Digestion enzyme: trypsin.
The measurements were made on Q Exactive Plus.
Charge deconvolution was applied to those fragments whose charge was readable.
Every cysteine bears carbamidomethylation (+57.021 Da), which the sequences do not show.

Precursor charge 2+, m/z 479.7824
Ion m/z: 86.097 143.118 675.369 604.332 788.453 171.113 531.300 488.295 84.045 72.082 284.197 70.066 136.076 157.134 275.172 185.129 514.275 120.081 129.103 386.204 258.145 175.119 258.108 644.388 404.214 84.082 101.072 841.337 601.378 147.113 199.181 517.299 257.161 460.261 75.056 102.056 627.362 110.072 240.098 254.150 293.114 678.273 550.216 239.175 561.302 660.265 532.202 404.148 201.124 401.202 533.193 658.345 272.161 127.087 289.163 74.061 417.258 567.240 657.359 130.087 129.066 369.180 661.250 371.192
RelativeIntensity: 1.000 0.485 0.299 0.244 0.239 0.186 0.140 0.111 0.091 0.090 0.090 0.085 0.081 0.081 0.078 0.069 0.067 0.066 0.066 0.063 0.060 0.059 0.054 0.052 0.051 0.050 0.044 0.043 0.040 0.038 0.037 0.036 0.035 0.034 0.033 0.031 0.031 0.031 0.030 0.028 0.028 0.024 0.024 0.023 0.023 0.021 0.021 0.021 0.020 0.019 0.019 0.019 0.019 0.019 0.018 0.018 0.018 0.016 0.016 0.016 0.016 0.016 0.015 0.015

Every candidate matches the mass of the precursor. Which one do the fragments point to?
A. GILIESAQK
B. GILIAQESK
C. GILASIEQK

C

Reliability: very strong
Marked peaks:
  84.045 imm(E-H2O)
  84.082 imm(K-NH3)
  86.097 imm(L/I)
  101.072 imm(Q)
  102.056 imm(E)
  129.103 y1-H2O+
  130.087 y1-NH3+
  143.118 a2+
  147.113 y1+
  157.134 internal LA-CO
  171.113 b2+
  185.129 internal LA
  201.124 internal SI
  240.098 internal EQ-H2O
  254.150 internal LAS-H2O
  257.161 y2-H2O+
  258.108 internal EQ
  258.145 y2-NH3+
  272.161 internal LAS
  275.172 y2+
  284.197 b3+
  371.192 internal IEQ
  386.204 y3-H2O+
  401.202 internal ASIE
  404.214 y3+
  517.299 y4+
  604.332 y5+
  657.359 y6-H2O+
  658.345 y6-NH3+
  675.369 y6+
  788.453 y7+